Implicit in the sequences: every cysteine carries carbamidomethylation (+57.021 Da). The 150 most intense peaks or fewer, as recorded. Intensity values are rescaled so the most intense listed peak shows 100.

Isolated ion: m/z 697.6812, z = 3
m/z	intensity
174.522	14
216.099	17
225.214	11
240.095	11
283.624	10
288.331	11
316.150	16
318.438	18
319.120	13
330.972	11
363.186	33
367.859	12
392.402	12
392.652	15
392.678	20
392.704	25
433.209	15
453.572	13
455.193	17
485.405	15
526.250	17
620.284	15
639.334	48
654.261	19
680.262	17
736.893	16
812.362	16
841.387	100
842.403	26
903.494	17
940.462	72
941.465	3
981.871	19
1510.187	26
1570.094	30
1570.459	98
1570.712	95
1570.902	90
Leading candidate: SQYDGFLLNLVSDLYSEK
Certainty: 90%
PTMs: none; Mass error: +0.5 ppm; Matched intensity: 33%; Backbone bonds with an ion: 6 of 17; Protein: Signal peptidase complex subunit 2 (A0A3Q0KDE8); Residues: 169-186; Species: Schistosoma mansoni; Stretches of unproven order: S1-Q2, Y3-L10, S12-D13, S16-K18
Marked peaks:
216.099,b2
316.150,internal SDL
363.186,y3
433.209,internal DGFL
526.250,y4
639.334,y5
680.262,b6-H2O
841.387,y7
940.462,y8
941.465,y8 isotope

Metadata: Origin (species): Schistosoma mansoni. Sample conditions: material: esophageal fragment; time: adult, 45 days after mouse infection. The enzyme used for digestion was trypsin.